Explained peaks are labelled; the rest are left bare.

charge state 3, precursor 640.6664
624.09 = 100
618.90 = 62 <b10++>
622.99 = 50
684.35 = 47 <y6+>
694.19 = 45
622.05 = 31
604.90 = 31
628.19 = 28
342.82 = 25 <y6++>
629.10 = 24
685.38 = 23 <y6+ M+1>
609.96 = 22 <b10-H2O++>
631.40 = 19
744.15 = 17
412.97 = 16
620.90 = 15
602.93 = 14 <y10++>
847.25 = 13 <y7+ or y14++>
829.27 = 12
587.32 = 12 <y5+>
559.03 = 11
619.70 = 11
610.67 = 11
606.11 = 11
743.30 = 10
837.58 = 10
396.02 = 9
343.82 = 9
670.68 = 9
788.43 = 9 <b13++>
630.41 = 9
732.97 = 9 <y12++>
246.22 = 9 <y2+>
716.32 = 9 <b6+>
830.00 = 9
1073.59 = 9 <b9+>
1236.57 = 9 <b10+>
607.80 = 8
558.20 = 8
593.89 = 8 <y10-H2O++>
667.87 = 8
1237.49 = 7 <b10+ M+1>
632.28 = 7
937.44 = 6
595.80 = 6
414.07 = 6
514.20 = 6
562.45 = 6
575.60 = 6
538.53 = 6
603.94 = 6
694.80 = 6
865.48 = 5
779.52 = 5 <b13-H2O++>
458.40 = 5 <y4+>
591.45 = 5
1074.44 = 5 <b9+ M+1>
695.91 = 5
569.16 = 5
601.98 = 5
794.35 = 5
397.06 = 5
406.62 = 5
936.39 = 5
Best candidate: QVLDLFQDNYPELVAR - very strong, 99%
PTMs: none
Formula: C87H134N22O27
Error: -0.8 ppm
Explained intensity: 33%
Cleavages seen: 8 of 15
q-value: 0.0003
Precursor neutral mass: 1918.977 Da

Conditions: Proteolytic enzyme: trypsin. Fragmentation by CID. Fragments were measured at unit resolution, so match them within 0.5 m/z.